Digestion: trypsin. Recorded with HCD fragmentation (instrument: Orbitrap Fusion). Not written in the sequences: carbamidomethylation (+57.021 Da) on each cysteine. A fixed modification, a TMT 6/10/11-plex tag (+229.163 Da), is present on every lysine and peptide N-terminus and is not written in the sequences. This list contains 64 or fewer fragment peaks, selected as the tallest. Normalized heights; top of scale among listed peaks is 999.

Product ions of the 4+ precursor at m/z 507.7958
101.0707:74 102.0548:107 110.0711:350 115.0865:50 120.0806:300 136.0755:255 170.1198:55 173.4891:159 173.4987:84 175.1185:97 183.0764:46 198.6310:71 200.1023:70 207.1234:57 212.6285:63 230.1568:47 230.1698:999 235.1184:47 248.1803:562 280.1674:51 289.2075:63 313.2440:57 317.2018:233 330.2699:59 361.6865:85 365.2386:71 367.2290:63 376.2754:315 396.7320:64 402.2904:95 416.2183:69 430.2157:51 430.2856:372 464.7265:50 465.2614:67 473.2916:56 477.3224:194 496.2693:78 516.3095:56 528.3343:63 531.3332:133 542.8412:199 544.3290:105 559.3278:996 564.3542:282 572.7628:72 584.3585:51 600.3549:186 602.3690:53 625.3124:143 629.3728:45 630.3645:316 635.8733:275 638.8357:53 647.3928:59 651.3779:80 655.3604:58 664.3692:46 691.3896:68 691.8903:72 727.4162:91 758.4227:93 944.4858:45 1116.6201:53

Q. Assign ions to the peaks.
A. 101.0707 immonium Q | 102.0548 immonium E | 136.0755 immonium Y | 200.1023 int. AQ | 230.1568 y2-H2O²⁺ | 230.1698 whole tag | 289.2075 a1 | 317.2018 b1 | 376.2754 y1 | 402.2904 a2 | 430.2856 b2 | 473.2916 int. DK | 477.3224 y2 | 531.3332 a3 | 542.8412 y5²⁺ | 544.3290 int. ADK | 559.3278 b3 | 564.3542 y3 | 600.3549 y6²⁺ | 602.3690 a4 | 630.3645 b4 | 635.8733 y7²⁺ | 651.3779 b8²⁺ | 691.3896 y8-NH3²⁺ | 691.8903 y8-NH3²⁺ isotope | 727.4162 y4 | 758.4227 b5 | 944.4858 b7

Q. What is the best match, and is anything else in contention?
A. SLEAQADKYSTK
Probability correct: 99%
Other possibilities: none

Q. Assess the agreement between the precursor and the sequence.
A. Referenced to the computed m/z of 507.7950, the error is +1.6 ppm.